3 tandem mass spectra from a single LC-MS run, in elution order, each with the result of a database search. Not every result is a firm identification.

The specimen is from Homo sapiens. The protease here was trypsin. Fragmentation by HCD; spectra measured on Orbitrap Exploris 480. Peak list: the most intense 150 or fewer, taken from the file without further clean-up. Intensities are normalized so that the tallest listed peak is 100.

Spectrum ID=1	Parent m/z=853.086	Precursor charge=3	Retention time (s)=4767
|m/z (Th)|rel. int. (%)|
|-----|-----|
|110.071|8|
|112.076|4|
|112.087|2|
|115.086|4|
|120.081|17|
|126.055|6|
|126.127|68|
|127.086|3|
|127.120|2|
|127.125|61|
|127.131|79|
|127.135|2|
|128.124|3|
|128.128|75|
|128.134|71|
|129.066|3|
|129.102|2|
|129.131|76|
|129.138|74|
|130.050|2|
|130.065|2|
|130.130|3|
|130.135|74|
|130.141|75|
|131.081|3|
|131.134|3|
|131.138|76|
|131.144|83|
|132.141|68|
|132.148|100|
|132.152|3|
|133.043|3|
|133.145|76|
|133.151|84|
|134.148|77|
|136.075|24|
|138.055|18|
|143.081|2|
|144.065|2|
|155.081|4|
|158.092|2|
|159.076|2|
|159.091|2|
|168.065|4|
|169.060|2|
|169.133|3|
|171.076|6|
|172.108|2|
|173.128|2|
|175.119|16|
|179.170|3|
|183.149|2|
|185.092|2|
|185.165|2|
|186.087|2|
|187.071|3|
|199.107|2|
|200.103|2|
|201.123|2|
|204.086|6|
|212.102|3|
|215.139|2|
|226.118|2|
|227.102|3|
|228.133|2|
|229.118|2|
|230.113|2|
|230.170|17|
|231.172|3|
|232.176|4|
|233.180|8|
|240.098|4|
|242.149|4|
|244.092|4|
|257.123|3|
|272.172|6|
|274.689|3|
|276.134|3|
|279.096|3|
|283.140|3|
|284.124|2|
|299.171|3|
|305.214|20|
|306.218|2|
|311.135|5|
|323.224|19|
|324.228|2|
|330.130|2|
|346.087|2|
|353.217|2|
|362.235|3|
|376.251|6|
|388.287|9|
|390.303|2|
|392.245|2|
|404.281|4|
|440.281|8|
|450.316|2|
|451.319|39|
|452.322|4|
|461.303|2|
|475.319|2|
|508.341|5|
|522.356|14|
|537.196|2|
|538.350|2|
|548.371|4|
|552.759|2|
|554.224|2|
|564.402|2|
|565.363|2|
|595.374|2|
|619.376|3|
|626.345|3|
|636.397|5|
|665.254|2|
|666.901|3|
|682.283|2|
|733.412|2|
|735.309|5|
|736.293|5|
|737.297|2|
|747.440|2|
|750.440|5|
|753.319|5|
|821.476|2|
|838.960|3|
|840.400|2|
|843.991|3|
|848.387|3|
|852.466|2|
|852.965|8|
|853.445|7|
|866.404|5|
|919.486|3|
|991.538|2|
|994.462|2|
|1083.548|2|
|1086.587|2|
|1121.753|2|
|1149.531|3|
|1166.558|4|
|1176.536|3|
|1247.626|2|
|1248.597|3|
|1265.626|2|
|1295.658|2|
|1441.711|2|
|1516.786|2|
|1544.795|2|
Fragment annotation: 451.32 -> y1 +K(+304.21); 522.36 -> y2 +A; 636.40 -> y3 +N; 750.44 -> y4 +N; 821.48 -> y5 +A; 1166.56 -> y8 +DDD; 1265.63 -> y9 +V; 276.13 -> b2 +QF; 554.22 -> b4 +YD; 682.28 -> b5 +Q; 753.32 -> b6 +A; 866.40 -> b7 +L; 994.46 -> b8 +Q; 619.38 -> y3-NH3; 733.41 -> y4-NH3; 919.49 -> y6-NH3; 1149.53 -> y8-NH3; 1247.63 -> y9-H2O; 1248.60 -> y9-NH3; 537.20 -> b4-NH3; 665.25 -> b5-NH3; 735.31 -> b6-H2O; 736.29 -> b6-NH3; 848.39 -> b7-H2O; 1176.54 -> b10-NH3; 299.17 -> int QAV; 330.13 -> int VDD; 346.09 -> int DDD; 120.08 -> immonium F; 136.08 -> immonium Y; 305.21 -> cleaved tag; 126.13 -> tag reporter; 127.12 -> tag reporter; 127.13 -> tag reporter; 127.13 -> tag reporter; 127.14 -> tag reporter; 128.12 -> tag reporter; 128.13 -> tag reporter; 128.13 -> tag reporter; 129.13 -> tag reporter; 129.14 -> tag reporter; 130.13 -> tag reporter; 130.14 -> tag reporter; 130.14 -> tag reporter; 131.13 -> tag reporter; 131.14 -> tag reporter; 131.14 -> tag reporter; 132.14 -> tag reporter; 132.15 -> tag reporter; 132.15 -> tag reporter; 133.15 -> tag reporter; 133.15 -> tag reporter; 134.15 -> tag reporter; 306.22 -> cleaved tag isotope; 452.32 -> y1 isotope; 737.30 -> b6-NH3 isotope
Candidate: QFYDQALQQAVVDDDANNAK(+304.21)
P(correct): 0.99
Theoretical neutral mass: 2556.2417 Da; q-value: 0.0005; Source protein: CD81 antigen (CD81, P60033); Neutral mass: 2556.236 Da; Stretches of unproven order: Q1-F2, Y3-D4, Q9-V11

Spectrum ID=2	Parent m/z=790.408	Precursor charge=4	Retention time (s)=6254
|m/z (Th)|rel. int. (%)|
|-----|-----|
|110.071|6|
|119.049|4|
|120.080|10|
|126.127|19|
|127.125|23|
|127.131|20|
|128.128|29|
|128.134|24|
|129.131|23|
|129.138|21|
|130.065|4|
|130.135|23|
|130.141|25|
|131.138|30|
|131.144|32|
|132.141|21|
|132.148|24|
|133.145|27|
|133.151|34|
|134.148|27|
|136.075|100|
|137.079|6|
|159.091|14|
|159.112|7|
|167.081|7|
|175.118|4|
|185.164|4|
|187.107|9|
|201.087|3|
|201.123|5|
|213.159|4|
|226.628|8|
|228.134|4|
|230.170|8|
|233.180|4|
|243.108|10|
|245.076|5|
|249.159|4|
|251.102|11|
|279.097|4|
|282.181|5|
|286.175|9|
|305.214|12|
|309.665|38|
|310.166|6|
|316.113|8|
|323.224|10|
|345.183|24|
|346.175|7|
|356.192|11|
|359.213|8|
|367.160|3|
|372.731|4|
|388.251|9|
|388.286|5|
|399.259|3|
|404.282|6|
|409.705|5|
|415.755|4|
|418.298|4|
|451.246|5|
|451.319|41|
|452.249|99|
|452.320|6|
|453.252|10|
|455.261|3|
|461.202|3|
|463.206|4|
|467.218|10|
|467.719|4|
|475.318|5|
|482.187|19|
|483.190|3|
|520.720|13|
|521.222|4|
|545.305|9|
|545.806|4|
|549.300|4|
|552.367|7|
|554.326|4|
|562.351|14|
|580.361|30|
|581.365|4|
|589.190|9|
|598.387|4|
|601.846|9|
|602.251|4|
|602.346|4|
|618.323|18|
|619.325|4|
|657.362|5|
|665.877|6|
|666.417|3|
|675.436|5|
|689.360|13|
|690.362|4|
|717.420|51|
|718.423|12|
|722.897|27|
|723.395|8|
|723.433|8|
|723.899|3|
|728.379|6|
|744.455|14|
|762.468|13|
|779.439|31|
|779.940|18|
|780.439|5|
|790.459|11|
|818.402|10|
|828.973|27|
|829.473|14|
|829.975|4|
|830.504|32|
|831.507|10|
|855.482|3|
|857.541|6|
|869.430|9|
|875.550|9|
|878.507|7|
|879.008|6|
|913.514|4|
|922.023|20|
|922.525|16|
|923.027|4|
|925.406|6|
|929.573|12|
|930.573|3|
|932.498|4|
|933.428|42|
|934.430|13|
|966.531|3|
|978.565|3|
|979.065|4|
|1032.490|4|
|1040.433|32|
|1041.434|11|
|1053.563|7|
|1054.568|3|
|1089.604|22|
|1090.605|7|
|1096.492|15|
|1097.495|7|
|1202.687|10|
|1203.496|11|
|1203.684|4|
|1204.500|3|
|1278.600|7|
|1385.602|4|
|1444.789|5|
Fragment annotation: 451.32 -> y1 +K(+304.21); 580.36 -> y2 +E; 717.42 -> y3 +H; 359.21 -> y3(2+); 830.50 -> y4 +L; 415.76 -> y4(2+); 929.57 -> y5 +V; 1089.60 -> y6 +C(+57.02); 545.31 -> y6(2+); 1202.69 -> y7 +L; 601.85 -> y7(2+); 665.88 -> y8(2+) +Q; 1444.79 -> y9 +N; 722.90 -> y9(2+); 779.44 -> y10(2+) +L; 828.97 -> y11(2+) +V; 878.51 -> y12(2+) +V; 922.02 -> y13(2+) +S; 978.57 -> y14(2+) +L; 452.25 -> b1 +(+304.21)-M(+15.99); 925.41 -> b5; 1040.43 -> b6 +D; 1203.50 -> b7 +Y; 562.35 -> y2-H2O; 657.36 -> y8-NH3(2+); 913.51 -> y13-NH3(2+); 1385.60 -> b9-H2O; 159.11 -> int SV-CO; 185.16 -> int VL-CO; 187.11 -> int SV; 201.09 -> int AE; 201.12 -> int LS; 213.16 -> int VL; 228.13 -> int LN; 243.11 -> int NQ; 245.08 -> int ED; 251.10 -> int DY-CO; 279.10 -> int DY; 286.18 -> int SVV; 316.11 -> int AED; 356.19 -> int LNQ; 399.26 -> int LSVV; 455.26 -> int VLNQ; 521.22 -> int EDYL; 589.19 -> int P(+15.99)C(+57.02)AED; 110.07 -> immonium H; 136.08 -> immonium Y; 305.21 -> cleaved tag; 126.13 -> tag reporter; 127.13 -> tag reporter; 127.13 -> tag reporter; 128.13 -> tag reporter; 128.13 -> tag reporter; 129.13 -> tag reporter; 129.14 -> tag reporter; 130.14 -> tag reporter; 130.14 -> tag reporter; 131.14 -> tag reporter; 131.14 -> tag reporter; 132.14 -> tag reporter; 132.15 -> tag reporter; 133.15 -> tag reporter; 133.15 -> tag reporter; 134.15 -> tag reporter; 137.08 -> immonium Y isotope; 452.32 -> y1 isotope; 453.25 -> b1 isotope; 545.81 -> y6(2+) isotope; 581.37 -> y2 isotope; 602.35 -> y7(2+) isotope; 718.42 -> y3 isotope; 723.40 -> y9(2+) isotope; 723.90 -> y9(2+) 2nd isotope; 779.94 -> y10(2+) isotope; 780.44 -> y10(2+) 2nd isotope; 829.47 -> y11(2+) isotope; 829.98 -> y11(2+) 2nd isotope; 831.51 -> y4 isotope; 879.01 -> y12(2+) isotope; 922.53 -> y13(2+) isotope; 923.03 -> y13(2+) 2nd isotope; 930.57 -> y5 isotope; 979.07 -> y14(2+) isotope; 1041.43 -> b6 isotope; 1090.61 -> y6 isotope; 1203.68 -> y7 isotope; 1204.50 -> b7 isotope
Candidate: (+304.21)-M(+15.99)P(+15.99)C(+57.02)AEDYLSVVLNQLC(+57.02)VLHEK(+304.21)
P(correct): 0.65
Neutral mass: 3157.603 Da

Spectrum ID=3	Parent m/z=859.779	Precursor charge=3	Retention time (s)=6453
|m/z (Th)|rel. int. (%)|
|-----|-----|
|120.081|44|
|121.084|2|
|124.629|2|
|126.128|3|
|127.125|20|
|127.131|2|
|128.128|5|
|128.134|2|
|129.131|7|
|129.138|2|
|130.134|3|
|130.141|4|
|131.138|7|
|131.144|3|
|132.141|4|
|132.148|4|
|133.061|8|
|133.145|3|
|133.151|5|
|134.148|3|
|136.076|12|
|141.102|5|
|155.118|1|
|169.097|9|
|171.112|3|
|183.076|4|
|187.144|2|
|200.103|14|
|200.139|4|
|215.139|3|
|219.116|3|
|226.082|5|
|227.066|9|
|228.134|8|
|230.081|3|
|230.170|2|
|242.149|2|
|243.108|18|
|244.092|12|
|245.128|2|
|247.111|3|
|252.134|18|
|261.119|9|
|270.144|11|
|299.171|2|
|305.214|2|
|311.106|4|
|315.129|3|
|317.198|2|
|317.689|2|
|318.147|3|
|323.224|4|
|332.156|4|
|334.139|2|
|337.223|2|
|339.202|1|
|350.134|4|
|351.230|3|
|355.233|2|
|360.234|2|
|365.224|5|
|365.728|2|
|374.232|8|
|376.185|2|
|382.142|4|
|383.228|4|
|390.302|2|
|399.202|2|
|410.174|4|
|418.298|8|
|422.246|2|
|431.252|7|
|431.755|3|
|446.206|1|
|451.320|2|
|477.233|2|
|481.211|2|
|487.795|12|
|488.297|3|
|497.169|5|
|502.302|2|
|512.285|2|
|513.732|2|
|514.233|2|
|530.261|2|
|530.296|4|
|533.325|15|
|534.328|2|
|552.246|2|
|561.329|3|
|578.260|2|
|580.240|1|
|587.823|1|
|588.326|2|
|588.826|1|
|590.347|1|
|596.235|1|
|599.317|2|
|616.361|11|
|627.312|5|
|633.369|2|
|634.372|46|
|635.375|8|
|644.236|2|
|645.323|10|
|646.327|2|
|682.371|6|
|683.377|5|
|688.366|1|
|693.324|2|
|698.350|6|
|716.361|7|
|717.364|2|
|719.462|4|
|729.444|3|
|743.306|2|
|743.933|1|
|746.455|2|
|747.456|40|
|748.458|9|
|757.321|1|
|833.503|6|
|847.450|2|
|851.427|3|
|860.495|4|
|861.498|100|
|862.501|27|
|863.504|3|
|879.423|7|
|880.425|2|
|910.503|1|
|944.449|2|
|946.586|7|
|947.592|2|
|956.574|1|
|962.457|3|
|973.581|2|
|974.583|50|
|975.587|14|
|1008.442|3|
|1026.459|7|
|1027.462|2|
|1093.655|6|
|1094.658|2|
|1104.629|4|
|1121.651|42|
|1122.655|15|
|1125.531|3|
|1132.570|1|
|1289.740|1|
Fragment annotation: 261.12 -> y2 +QN; 332.16 -> y3 +A; 578.26 -> y5 +M(+15.99)V; 418.30 -> b1 +(+304.21)-I; 533.33 -> b2 +D; 634.37 -> b3 +T; 747.46 -> b4 +I; 861.50 -> b5 +N; 974.58 -> b6 +L; 1121.65 -> b7 +F; 1289.74 -> b9 +PA; 243.11 -> y2-H2O; 244.09 -> y2-NH3; 315.13 -> y3-NH3; 616.36 -> b3-H2O; 729.44 -> b4-H2O; 956.57 -> b6-H2O; 1104.63 -> b7-NH3; 390.30 -> a1; 719.46 -> a4; 833.50 -> a5; 946.59 -> a6; 1093.66 -> a7; 141.10 -> int PA-CO; 169.10 -> int PA; 171.11 -> int VA; 187.14 -> int TI-CO; 200.10 -> int AQ; 200.14 -> int IN-CO; 215.14 -> int TI; 219.12 -> int M(+15.99)V-CO; 228.13 -> int IN; 245.13 -> int FP; 247.11 -> int M(+15.99)V; 252.13 -> int PAT-H2O; 270.14 -> int PAT; 299.17 -> int VAQ; 311.11 -> int YM(+15.99); 318.15 -> int M(+15.99)VA; 334.14 -> int FDA; 350.13 -> int DAY; 376.19 -> int LFD; 382.14 -> int AYM(+15.99); 383.23 -> int PATL; 410.17 -> int YM(+15.99)V; 446.21 -> int M(+15.99)VAQ; 477.23 -> int TLFD; 481.21 -> int AYM(+15.99)V; 497.17 -> int DAYM(+15.99); 530.30 -> int PATLF; 645.32 -> int PATLFD; 120.08 -> immonium F; 136.08 -> immonium Y; 305.21 -> cleaved tag; 126.13 -> tag reporter; 127.13 -> tag reporter; 127.13 -> tag reporter; 128.13 -> tag reporter; 128.13 -> tag reporter; 129.13 -> tag reporter; 129.14 -> tag reporter; 130.13 -> tag reporter; 130.14 -> tag reporter; 131.14 -> tag reporter; 131.14 -> tag reporter; 132.14 -> tag reporter; 132.15 -> tag reporter; 133.15 -> tag reporter; 133.15 -> tag reporter; 134.15 -> tag reporter; 121.08 -> immonium F isotope; 534.33 -> b2 isotope; 635.38 -> b3 isotope; 646.33 -> int PATLFD isotope; 748.46 -> b4 isotope; 862.50 -> b5 isotope; 863.50 -> b5 2nd isotope; 947.59 -> a6 isotope; 975.59 -> b6 isotope; 1094.66 -> a7 isotope; 1122.66 -> b7 isotope
Candidate: (+304.21)-IDTINLFPATLFDAYM(+15.99)VAQN
P(correct): 0.95
Theoretical neutral mass: 2576.3157 Da; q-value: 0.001; Source protein: Ceruloplasmin (CP, P00450); Neutral mass: 2576.315 Da; Stretches of unproven order: P8-A9, T10-Y15, M16-V17, Q19-N20